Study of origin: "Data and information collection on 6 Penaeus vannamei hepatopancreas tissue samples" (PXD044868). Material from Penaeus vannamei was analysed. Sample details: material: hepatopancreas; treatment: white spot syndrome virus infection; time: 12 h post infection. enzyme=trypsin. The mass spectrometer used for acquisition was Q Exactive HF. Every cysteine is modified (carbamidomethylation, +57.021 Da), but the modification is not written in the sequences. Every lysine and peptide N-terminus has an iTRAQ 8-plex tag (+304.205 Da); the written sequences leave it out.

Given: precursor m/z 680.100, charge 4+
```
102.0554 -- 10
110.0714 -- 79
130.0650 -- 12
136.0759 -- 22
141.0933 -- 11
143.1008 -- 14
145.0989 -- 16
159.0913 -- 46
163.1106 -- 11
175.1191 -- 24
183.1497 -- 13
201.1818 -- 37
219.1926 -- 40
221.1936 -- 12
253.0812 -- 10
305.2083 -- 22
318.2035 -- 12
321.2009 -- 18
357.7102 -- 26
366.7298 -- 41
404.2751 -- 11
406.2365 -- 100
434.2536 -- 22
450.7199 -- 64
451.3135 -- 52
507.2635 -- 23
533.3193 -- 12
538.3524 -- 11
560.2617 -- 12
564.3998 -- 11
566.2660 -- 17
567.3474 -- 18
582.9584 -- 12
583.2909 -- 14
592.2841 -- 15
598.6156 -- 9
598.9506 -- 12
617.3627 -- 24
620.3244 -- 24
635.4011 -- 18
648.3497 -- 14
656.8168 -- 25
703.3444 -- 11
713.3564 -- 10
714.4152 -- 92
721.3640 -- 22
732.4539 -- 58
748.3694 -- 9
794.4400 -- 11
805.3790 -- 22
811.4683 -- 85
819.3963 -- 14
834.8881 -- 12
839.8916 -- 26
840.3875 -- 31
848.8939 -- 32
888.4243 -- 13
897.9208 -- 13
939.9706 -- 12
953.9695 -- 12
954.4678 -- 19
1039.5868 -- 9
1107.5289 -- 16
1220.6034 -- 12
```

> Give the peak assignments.
102.0554 imm E; 110.0714 imm H; 159.0913 imm W; 175.1191 y_1; 357.7102 y_6²⁺; 406.2365 y_7²⁺; 434.2536 b_1; 566.2660 b_12³⁺; 598.6156 b_13³⁺; 598.9506 b_13³⁺ isotope; 617.3627 y_5; 620.3244 b_3; 703.3444 b_4-H2O; 714.4152 y_6; 721.3640 b_4; 794.4400 y_7-NH3; 805.3790 b_11²⁺; 811.4683 y_7; 839.8916 b_12-H2O²⁺; 840.3875 b_12-H2O²⁺ isotope; 848.8939 b_12²⁺; 888.4243 b_13-H2O²⁺; 953.9695 b_14²⁺; 954.4678 b_14²⁺ isotope; 1107.5289 b_7; 1220.6034 b_8

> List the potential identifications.
EGETWAELHHDSPLPPSLLER
Confidence in the match: near certain, 99%